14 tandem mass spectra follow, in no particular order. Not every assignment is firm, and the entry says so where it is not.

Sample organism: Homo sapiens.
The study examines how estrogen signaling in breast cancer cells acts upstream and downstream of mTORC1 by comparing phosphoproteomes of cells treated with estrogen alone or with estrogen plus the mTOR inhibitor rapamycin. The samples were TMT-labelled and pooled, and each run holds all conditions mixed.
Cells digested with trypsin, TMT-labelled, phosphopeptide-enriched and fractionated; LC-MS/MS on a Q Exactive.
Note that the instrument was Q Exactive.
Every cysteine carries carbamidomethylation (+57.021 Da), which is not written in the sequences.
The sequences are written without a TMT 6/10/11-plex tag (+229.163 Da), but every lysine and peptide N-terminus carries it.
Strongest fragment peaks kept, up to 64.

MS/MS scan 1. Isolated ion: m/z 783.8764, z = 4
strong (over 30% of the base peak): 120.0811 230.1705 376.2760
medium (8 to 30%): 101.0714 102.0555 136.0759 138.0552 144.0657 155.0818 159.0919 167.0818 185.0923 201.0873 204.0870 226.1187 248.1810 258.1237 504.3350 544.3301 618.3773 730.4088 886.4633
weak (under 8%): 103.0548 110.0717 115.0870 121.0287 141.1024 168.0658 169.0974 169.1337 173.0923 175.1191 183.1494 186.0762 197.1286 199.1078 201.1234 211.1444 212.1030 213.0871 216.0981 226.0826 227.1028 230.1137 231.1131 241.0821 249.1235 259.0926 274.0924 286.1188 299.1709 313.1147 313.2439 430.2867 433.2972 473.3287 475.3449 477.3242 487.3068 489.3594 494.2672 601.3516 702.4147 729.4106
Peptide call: unknown

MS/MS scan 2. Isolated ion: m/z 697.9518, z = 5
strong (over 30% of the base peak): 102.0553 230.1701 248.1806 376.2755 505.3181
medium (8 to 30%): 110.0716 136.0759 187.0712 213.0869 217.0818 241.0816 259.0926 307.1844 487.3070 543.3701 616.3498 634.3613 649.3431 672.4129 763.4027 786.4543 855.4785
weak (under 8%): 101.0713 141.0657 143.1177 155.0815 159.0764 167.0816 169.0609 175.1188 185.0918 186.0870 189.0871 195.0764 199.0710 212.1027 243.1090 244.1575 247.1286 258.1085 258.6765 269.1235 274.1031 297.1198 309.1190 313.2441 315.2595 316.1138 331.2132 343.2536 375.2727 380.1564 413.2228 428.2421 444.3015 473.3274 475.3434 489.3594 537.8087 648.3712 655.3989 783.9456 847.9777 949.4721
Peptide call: unassigned

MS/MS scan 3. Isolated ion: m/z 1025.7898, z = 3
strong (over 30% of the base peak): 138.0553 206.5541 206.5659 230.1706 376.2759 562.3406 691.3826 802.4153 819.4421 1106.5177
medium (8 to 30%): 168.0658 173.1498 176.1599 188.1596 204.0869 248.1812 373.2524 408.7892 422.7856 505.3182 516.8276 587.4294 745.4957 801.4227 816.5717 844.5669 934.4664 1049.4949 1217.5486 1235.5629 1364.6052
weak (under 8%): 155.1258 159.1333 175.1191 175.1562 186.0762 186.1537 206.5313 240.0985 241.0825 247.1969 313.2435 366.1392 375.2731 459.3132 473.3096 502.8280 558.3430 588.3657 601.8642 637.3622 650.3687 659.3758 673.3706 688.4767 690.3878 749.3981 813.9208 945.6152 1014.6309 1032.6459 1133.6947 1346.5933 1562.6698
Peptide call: KTGVTSTS(ph)DS(ph)EEEGDDQEGEK (likely, 65%); KTGVTST(ph)SDS(ph)EEEGDDQEGEK (unlikely, 30%)
Positional isomers that this scan does not fully resolve.
Fragment ions (top candidate): 230.17 = tag ion; 373.25 = b3^2; 376.28 = y1; 422.79 = b4^2; 473.31 = b5^2; 505.32 = y2; 516.83 = b6^2; 558.34 = b7-H2O^2; 562.34 = y3; 587.43 = b1; 601.86 = b8-H3PO4^2; 659.38 = b9-H3PO4^2; 673.37 = y4-H2O; 688.48 = b2; 691.38 = y4; 745.50 = b3; 802.42 = y5-NH3; 816.57 = a4; 819.44 = y5; 844.57 = b4; 934.47 = y6; 945.62 = b5; 1014.63 = b6-H2O; 1032.65 = b6; 1049.49 = y7; 1106.52 = y8; 1133.69 = b7; 1217.55 = y9-H2O; 1235.56 = y9; 1346.59 = y10-H2O; 1364.61 = y10; 1562.67 = y12-H3PO4

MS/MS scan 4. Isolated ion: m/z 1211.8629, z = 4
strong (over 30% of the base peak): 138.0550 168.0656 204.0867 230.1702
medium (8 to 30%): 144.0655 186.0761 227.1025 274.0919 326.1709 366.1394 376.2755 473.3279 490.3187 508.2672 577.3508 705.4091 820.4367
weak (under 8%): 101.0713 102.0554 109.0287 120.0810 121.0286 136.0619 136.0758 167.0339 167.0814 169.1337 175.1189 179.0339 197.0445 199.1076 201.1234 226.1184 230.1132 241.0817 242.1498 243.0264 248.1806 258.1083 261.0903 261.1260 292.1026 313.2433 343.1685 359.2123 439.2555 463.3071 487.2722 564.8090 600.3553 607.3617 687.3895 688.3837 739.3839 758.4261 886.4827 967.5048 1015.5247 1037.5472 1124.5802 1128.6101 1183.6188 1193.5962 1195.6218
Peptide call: unidentified

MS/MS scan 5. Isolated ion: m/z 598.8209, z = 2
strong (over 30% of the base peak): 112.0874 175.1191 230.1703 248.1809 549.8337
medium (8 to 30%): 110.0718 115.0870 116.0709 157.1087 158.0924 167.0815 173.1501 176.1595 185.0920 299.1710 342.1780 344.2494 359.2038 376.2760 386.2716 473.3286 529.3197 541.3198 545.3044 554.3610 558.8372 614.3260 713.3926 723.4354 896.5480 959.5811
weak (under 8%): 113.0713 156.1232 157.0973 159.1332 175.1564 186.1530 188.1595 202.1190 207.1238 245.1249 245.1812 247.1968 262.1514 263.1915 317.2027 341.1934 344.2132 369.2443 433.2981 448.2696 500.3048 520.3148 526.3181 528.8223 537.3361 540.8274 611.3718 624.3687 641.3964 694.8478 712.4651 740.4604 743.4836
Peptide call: RVS(ph)SVPSR (probable, 95%)
Formula: C44[13C]4H87N15[15N]O17P
Theoretical neutral mass: 1195.6277 Da
Precursor mass error: -0.4 ppm
Fragment ions: 112.09 = imm R-NH3; 157.11 = y1-H2O; 158.09 = y1-NH3; 175.12 = y1; 230.17 = tag ion; 245.12 = y2-NH3; 262.15 = y2; 341.19 = y3-H2O; 342.18 = y3-NH3; 359.20 = y3; 386.27 = b1; 545.30 = y5; 549.83 = precursor-H3PO4^2; 554.36 = b3-H3PO4; 614.33 = y6-H3PO4; 641.40 = b4-H3PO4; 713.39 = y7-H3PO4; 740.46 = b5-H3PO4

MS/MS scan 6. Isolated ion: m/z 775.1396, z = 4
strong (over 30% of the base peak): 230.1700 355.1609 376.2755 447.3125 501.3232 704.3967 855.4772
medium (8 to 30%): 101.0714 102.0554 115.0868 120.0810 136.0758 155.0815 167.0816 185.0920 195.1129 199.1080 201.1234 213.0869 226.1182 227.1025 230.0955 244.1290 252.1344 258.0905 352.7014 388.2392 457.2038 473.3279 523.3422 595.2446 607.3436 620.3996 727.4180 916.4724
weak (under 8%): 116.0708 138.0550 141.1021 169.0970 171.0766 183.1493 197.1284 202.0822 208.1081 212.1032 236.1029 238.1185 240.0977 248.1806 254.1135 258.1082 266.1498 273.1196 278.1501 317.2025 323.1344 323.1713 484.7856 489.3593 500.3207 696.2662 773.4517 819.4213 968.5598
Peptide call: not identified

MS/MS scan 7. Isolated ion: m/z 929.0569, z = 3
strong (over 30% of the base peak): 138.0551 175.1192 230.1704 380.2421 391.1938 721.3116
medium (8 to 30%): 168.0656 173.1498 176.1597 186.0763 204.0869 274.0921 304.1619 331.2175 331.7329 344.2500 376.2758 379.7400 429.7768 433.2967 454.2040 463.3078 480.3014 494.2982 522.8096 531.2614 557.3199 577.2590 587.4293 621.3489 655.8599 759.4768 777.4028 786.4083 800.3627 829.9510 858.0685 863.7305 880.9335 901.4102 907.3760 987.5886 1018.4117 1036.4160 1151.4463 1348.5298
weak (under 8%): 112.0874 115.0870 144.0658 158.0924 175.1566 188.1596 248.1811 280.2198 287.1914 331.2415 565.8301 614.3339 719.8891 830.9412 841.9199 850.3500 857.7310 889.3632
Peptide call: KGDVEGS(ph)QS(ph)QDEGEGSGESER (confident, 99%)
Formula: C98[13C]8H173N29[15N]2O52P2
Theoretical neutral mass: 2784.1530 Da
Precursor mass error: -1.5 ppm
Fragment ions: 112.09 = imm R-NH3; 158.09 = y1-NH3; 175.12 = y1; 230.17 = tag ion; 304.16 = y2; 380.24 = b3^2; 391.19 = y3; 429.78 = b4^2; 494.30 = b5^2; 522.81 = b6^2; 557.32 = b7-H3PO4^2; 577.26 = y5; 587.43 = b1; 621.35 = b8-H3PO4^2; 721.31 = y7; 759.48 = b3; 850.35 = y8; 889.36 = y9-H2O; 907.38 = y9; 987.59 = b5; 1018.41 = y10-H2O; 1036.42 = y10; 1151.45 = y11; 1348.53 = y13-H3PO4

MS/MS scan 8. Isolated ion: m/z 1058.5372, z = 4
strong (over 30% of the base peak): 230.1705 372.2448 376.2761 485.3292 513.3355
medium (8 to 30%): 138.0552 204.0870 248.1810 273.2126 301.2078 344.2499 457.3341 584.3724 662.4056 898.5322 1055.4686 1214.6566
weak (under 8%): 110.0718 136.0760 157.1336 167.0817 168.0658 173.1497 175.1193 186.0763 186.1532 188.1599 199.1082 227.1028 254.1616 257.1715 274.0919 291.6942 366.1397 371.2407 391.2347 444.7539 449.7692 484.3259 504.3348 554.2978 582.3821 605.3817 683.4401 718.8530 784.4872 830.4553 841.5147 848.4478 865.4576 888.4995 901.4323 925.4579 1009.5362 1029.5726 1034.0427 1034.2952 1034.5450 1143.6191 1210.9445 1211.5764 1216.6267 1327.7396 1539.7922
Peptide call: unidentified

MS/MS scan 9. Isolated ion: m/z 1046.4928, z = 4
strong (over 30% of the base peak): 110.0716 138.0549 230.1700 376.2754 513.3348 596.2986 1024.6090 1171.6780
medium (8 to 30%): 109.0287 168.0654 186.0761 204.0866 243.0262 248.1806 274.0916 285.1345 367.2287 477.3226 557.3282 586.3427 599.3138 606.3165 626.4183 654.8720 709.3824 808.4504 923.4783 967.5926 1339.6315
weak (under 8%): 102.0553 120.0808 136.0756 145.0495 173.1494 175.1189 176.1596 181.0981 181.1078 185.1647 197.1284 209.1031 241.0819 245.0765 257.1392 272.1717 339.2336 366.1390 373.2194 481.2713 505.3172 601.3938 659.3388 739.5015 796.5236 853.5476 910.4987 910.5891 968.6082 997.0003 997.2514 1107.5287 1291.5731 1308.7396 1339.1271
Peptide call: not identified

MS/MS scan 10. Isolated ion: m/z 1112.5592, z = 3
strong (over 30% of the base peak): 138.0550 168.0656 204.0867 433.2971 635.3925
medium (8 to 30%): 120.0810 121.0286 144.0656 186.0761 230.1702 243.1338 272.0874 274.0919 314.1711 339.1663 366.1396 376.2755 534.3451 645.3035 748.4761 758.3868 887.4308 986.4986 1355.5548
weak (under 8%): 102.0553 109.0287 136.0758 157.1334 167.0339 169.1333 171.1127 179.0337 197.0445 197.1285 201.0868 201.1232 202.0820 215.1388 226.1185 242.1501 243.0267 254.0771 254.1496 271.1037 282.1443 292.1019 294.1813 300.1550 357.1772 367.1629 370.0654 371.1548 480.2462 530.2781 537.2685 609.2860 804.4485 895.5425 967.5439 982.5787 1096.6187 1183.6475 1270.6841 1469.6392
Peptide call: not identified

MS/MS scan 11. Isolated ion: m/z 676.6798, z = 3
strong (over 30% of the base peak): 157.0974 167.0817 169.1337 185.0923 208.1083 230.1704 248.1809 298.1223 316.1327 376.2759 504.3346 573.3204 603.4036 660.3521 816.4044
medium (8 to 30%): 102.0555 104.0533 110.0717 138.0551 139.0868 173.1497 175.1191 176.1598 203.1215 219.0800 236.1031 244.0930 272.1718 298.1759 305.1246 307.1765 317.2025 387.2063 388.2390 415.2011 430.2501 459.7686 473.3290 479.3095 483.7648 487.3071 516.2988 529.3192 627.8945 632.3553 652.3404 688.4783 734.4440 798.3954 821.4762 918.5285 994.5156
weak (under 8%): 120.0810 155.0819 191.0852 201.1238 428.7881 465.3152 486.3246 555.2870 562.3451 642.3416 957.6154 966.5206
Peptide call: SAQGSSS(ph)PVPSMVQK (likely, 75%); SAQGSS(ph)SPVPSMVQK (unlikely, 20%)
Positional isomers that this scan does not fully resolve.
Fragment ions (top candidate): 104.05 = imm M; 230.17 = tag ion; 298.12 = internal PSM-H2O; 316.13 = internal PSM; 317.20 = b1; 376.28 = y1; 388.24 = b2; 415.20 = internal VPSM; 459.77 = y6^2; 486.32 = y2-H2O; 487.31 = y2-NH3; 504.33 = y2; 516.30 = b3; 573.32 = b4; 603.40 = y3; 632.36 = a5; 642.34 = b5-H2O; 660.35 = b5; 734.44 = y4; 816.40 = b7-H3PO4; 821.48 = y5; 918.53 = y6

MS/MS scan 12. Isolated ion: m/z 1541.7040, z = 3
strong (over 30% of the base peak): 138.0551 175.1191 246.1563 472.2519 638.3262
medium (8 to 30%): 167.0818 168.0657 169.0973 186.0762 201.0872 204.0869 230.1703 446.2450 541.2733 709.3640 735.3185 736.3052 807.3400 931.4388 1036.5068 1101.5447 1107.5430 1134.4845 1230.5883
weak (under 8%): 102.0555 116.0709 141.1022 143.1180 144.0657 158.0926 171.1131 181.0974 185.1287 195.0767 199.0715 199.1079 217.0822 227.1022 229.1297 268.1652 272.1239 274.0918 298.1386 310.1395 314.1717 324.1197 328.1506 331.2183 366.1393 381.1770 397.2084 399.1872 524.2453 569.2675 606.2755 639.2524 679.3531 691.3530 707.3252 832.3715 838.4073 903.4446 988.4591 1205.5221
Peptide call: no confident match

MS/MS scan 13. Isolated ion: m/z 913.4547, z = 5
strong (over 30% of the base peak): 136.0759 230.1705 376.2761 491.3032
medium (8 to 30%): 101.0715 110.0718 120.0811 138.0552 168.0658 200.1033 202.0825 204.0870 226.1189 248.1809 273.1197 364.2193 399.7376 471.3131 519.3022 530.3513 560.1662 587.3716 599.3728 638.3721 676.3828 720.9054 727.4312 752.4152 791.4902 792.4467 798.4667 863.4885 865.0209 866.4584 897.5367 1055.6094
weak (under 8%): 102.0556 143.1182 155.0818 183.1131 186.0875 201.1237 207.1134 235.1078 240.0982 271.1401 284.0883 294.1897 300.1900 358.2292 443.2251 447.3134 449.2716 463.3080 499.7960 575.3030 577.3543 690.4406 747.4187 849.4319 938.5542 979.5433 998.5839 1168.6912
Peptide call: no reliable match

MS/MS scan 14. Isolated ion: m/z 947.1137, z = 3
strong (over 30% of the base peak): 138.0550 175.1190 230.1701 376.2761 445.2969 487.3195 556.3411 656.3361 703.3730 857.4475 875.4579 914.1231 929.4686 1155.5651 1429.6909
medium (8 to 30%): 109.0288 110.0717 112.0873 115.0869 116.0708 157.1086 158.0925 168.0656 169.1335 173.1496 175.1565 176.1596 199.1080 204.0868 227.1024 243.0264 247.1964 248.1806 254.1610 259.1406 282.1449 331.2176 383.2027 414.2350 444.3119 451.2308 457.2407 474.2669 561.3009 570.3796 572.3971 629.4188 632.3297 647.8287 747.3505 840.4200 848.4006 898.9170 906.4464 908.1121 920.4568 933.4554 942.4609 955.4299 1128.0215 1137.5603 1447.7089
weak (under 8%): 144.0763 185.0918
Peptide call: unidentified